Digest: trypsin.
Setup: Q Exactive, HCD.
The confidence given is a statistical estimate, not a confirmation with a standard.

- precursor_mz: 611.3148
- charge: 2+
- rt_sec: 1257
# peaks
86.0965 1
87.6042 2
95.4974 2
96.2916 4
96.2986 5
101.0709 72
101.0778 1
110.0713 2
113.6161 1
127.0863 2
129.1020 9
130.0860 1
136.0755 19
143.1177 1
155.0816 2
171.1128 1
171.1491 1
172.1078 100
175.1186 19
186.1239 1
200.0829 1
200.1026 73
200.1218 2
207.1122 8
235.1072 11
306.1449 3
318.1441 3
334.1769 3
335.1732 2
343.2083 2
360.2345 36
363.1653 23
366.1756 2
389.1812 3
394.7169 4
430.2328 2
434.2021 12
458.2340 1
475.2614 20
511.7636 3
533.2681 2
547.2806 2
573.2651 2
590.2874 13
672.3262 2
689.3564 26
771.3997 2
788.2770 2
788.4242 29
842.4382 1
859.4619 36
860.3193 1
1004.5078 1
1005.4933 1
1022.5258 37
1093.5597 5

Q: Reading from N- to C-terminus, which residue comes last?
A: R (arginine).

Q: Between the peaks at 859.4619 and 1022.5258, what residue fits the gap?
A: The step is 163.0639; tyrosine (Y) has residue mass 163.0633 and matches it.

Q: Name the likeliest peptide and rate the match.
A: [Carbamidomethyl]-AAYAVVDDGKR
How sure: 85%

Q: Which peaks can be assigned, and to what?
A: a2 = 172.11; b2 = 200.10; a1 = 101.07; y9 = 1022.53; y3 = 360.23; y8 = 859.46; y7 = 788.42; y6 = 689.36; b3 = 363.17; y4 = 475.26; y1 = 175.12; Imm-Y = 136.08; y5 = 590.29; b4 = 434.20; internal-AY = 235.11; internal-AY-CO = 207.11; y10 = 1093.56; y7^2+ = 394.72; internal-AYA = 306.14; y9^2+ = 511.76; internal-YAV = 334.18; y3-NH3 = 343.21; y8^2+ = 430.23; y5-NH3 = 573.27; y10^2+ = 547.28; b5 = 533.27; y7-NH3 = 771.40; y6-NH3 = 672.33; a3 = 335.17; internal-AV-CO = 143.12; y9-NH3 = 1005.49; y4-NH3 = 458.23; internal-AV = 171.11; y8-NH3 = 842.44; internal-GK = 186.12; y9-H2O = 1004.51

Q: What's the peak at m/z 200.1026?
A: The ion b2 gives the peak at m/z 200.1026; it corresponds to the first 2 residues (AA), charge 1+.

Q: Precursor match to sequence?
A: The mass error is +0.1 ppm, as the calculated m/z is 611.3148.

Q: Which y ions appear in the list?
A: y1, y3, y4, y5, y6, y7, y8, y9 and y10.

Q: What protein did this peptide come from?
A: NADP-dependent malic enzyme (maeB, P76558), residues 238 to 248.